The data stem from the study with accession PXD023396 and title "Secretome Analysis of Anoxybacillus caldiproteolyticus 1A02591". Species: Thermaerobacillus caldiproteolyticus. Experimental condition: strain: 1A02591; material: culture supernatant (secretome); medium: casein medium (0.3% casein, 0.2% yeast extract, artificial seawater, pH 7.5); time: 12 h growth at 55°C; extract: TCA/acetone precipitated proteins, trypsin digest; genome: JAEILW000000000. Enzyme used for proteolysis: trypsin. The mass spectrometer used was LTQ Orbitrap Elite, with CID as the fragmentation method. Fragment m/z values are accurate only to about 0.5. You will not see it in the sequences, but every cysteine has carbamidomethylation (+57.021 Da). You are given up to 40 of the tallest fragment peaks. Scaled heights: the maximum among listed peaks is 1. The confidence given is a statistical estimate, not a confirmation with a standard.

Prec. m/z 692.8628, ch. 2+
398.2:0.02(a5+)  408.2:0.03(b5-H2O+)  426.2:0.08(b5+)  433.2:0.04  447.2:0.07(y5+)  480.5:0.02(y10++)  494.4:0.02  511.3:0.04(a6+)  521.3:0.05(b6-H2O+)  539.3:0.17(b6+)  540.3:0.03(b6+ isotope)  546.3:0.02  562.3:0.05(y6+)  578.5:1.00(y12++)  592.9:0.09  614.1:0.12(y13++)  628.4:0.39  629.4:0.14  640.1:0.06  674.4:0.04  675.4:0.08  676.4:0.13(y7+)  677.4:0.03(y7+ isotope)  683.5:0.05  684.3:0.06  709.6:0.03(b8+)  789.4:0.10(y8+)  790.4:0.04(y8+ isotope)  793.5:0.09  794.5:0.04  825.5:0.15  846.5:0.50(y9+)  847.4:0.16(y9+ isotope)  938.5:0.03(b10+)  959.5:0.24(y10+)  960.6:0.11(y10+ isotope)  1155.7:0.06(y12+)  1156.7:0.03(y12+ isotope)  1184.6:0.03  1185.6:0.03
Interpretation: TGAPVIGLNDSGGAR 0.99
Chemical formula: C57H97N19O21
Monoisotopic mass: 1383.7106 Da
Mass error: +0.3 ppm
Explained intensity: 70%
Backbone bonds with an ion: 8 of 14
Measured neutral mass: 1383.711 Da
Stretches of unproven order: T1-G2, P4-V5, S11-R15